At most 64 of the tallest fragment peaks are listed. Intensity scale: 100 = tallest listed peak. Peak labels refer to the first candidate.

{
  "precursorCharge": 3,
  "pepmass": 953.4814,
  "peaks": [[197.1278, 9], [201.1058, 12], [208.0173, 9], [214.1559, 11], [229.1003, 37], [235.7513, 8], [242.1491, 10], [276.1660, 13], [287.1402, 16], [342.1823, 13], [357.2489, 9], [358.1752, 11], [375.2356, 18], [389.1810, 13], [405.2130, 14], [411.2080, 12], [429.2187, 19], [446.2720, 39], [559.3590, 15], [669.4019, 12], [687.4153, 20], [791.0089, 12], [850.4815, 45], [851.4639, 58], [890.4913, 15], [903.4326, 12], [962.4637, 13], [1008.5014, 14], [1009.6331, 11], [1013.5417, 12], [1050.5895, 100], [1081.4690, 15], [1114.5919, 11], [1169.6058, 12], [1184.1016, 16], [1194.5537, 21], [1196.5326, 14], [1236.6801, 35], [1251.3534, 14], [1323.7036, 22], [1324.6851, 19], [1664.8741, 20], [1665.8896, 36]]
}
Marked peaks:
y2 +TR 276.1660
y3 +V 375.2356
y4 +A 446.2720
y5 +L 559.3590
y6 +Q 687.4153
y7 +Y 850.4815
y9 +SL 1050.5895
y10 +W 1236.6801
y11 +S 1323.7036
y14 +PMI 1664.8741
b2 +QL 242.1491
b3 +Y 405.2130
b9 1081.4690
b10 +I 1194.5537
y6-H2O 669.4019
a2 214.1559
internal PM-CO 201.1058
internal PM 229.1003
internal MIP 342.1823
internal PMIS 429.2187
y14 iso1 1665.8896
Peptide call: QLYPEDFGMIPMISWSLYQLAVTR, probability 99%
PTMs: none; Chemical formula: C133H200N30O36S2; Monoisotopic mass: 2857.4183 Da; Precursor error: +1.4 ppm; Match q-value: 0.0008; Neutral mass: 2857.422 Da; Residues the ladder does not order: Q1-L2, P4-M9, P11-I13, S16-L17, T23-R24

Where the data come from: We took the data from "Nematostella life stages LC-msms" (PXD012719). Species of origin: Nematostella vectensis. Proteins were cut into peptides with trypsin. Recorded on Q Exactive. These are deconvoluted peaks, so an ion of higher charge, the precursor included, can appear at its 1+ m/z.